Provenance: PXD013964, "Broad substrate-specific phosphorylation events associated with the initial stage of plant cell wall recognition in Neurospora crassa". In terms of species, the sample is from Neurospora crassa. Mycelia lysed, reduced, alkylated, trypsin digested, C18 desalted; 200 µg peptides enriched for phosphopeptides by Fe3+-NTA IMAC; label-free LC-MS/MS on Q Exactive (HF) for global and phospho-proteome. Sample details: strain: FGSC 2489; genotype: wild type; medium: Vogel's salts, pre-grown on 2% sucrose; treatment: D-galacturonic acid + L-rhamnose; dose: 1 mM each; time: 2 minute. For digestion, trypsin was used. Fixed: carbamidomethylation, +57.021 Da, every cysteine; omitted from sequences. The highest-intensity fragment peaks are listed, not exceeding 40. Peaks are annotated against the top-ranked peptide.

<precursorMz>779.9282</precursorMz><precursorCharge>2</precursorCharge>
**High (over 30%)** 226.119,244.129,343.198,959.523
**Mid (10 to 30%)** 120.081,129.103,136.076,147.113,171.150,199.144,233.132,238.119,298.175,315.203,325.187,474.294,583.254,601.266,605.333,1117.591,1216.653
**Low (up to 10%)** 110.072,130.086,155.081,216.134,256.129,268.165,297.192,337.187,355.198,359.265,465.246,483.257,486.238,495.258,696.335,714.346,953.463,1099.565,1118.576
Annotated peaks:
147.113,y1+
359.265,y3+
474.294,y4+
605.333,y5+
959.523,y9+
1117.591,y11+
1216.653,y12+
244.129,b3+
343.198,b4+
129.103,y1-H2O+
130.086,y1-NH3+
226.119,b3-H2O+
325.187,b4-H2O+
216.134,a3+
315.203,a4+
155.081,internal PG
171.150,internal VV-CO
199.144,internal VV
238.119,internal GTP-H2O
256.129,internal GTP
355.198,internal VGTP
486.238,internal PGTVM
601.266,internal PGTVMD
Proposed peptides:
#1 GSVVVGTPGTVMDLVK: confident
Elemental formula: C68H119N17O22S | Mass error: -1.1 ppm | Share of listed intensity explained: 76% | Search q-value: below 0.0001 | Taxon: Neurospora crassa | Neutral mass: 1557.842 Da